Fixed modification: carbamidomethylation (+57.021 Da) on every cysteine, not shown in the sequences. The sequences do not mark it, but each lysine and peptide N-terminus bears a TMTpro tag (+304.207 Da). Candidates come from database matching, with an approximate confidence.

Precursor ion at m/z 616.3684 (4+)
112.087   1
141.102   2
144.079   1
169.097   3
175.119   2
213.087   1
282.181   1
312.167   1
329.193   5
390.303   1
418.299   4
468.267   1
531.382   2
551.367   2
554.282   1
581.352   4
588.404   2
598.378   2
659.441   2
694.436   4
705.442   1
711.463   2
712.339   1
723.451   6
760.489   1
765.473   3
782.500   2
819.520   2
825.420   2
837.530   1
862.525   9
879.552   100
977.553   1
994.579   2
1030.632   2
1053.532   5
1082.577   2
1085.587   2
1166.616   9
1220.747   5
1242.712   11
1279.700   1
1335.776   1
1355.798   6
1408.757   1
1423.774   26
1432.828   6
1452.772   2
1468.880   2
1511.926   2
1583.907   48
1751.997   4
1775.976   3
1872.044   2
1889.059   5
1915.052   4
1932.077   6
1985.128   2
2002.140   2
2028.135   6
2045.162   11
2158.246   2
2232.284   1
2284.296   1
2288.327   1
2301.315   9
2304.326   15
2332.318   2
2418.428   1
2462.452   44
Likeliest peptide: IIGATNRPDIIDPAILRPGR
Certainty: very strong
Lower-ranked matches: none
Mods: only the fixed ones
Chemical formula: C103[13C]7H189N31[15N]2O30
Error: -0.4 ppm
Matched intensity: 75%
Bond coverage: 16 of 19
Source protein: Transitional endoplasmic reticulum ATPase (Vcp, P46462)
Species: Rattus norvegicus
Precursor neutral mass: 2461.444 Da
Order taken from the database: N6-R7, L16-R17, P18-G19
Explained peaks: 175.12 y1, 329.19 y3, 598.38 y5, 711.46 y6, 782.50 y7, 879.55 y8, 994.58 y9, 1220.75 y11, 1335.78 y12, 1432.83 y13, 1932.08 y18, 2045.16 y19, 418.30 b1, 531.38 b2, 588.40 b3, 659.44 b4, 760.49 b5, 1030.63 b7, 1242.71 b9, 1355.80 b10, 1468.88 b11, 1583.91 b12, 1752.00 b14, 2288.33 b19, 312.17 y3-NH3, 468.27 y4-NH3, 581.35 y5-NH3, 694.44 y6-NH3, 765.47 y7-NH3, 862.53 y8-NH3, 977.55 y9-NH3, 1915.05 y18-NH3, 2028.14 y19-NH3, 390.30 a1, 2462.45 prec, 141.10 int. PA-CO, 169.10 int. PA, 213.09 int. PD, 282.18 int. PAI, 551.37 int. PAILR, 554.28 int. PDIID, 112.09 imm. R-NH3

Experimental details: Source organism: Rattus norvegicus. Sample details: material: hippocampus; time: aged (70 weeks old at start); tmt mix: ethanol gavage and water gavage rats; fraction: 13. Digestion enzyme: trypsin. The mass spectrometer used for acquisition was Q Exactive HF.